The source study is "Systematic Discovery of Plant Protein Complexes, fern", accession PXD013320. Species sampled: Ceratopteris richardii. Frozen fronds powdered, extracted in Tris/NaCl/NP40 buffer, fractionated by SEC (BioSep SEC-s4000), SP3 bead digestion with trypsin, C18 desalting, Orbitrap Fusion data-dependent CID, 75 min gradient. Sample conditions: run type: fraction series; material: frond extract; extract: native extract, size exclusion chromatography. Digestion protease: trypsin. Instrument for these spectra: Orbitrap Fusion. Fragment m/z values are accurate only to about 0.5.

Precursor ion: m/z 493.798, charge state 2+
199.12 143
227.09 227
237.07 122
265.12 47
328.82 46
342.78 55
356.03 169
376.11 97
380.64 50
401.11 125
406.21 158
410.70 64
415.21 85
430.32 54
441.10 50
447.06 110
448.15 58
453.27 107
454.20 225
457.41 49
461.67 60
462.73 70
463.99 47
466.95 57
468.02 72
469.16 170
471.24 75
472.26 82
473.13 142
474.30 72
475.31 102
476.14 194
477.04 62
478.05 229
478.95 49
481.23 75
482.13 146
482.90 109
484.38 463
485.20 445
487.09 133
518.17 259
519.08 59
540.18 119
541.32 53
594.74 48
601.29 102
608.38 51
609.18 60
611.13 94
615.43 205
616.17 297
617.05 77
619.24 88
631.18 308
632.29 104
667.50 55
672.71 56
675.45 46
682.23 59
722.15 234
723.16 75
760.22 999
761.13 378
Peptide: LLEIAAATGK
Estimated confidence: 99%
Close rivals: none
Chemical formula: C44H79N11O14; Theoretical neutral mass: 985.5808 Da; Measured neutral mass: 985.581 Da; Order not shown by the fragments: T8-K10
Assigned peaks: [(760.22, "y8"), (484.38, "parent-H2O²⁺"), (761.13, "y8 13C"), (631.18, "y7"), (518.17, "y6"), (227.09, "b2"), (469.16, "b4"), (356.03, "b3"), (199.12, "a2"), (540.18, "b5"), (447.06, "y5"), (632.29, "y7 13C"), (376.11, "y4"), (611.13, "b6"), (519.08, "y6 13C"), (682.23, "b7"), (541.32, "b5 13C"), (441.10, "a4"), (380.64, "y8²⁺")]